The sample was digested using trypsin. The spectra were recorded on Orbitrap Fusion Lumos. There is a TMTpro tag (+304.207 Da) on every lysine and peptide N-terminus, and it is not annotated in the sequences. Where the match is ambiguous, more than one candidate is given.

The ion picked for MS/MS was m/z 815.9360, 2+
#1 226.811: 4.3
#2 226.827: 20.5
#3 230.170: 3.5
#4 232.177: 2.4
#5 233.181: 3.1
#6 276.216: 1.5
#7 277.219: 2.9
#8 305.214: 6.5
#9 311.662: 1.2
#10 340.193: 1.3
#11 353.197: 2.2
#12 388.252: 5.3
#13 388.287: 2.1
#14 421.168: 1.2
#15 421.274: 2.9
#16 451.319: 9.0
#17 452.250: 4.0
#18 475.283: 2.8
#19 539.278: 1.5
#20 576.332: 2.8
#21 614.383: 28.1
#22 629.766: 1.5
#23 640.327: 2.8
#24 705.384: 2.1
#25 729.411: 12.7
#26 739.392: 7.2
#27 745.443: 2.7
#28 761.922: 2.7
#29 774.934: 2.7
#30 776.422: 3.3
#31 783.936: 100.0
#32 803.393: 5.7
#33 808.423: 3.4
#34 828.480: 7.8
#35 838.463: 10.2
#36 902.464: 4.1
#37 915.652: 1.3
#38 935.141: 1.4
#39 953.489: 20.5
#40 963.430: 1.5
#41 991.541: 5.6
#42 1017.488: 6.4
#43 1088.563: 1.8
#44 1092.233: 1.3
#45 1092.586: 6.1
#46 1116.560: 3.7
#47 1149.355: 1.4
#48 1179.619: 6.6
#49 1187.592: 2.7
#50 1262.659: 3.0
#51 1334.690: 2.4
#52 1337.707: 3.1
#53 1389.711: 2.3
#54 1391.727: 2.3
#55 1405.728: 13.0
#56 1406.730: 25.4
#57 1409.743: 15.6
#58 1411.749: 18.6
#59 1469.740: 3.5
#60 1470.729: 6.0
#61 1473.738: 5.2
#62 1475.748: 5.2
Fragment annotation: [(451.319, "y1"), (614.383, "y2"), (729.411, "y3"), (828.480, "y4"), (991.541, "y5"), (1092.586, "y6"), (1179.619, "y7"), (452.250, "b1"), (539.278, "b2"), (640.327, "b3"), (803.393, "b4"), (902.464, "b5"), (1017.488, "b6"), (475.283, "b2-CH4SO"), (576.332, "b3-CH4SO"), (739.392, "b4-CH4SO"), (838.463, "b5-CH4SO"), (953.489, "b6-CH4SO"), (1116.560, "b7-CH4SO"), (783.936, "precursor-CH4SO(2+)"), (305.214, "whole tag")]
Match: M[Oxidation]STYVDYK
Match confidence: confident
Alternative assignments: n/a
PTMs: oxidation on M1 | Theoretical neutral mass: 1629.8569 Da | Precursor error: +0.3 ppm | Cleavages seen: 7 of 7 | Peptide ends: one end was not made by the enzyme | Stretches of unproven order: none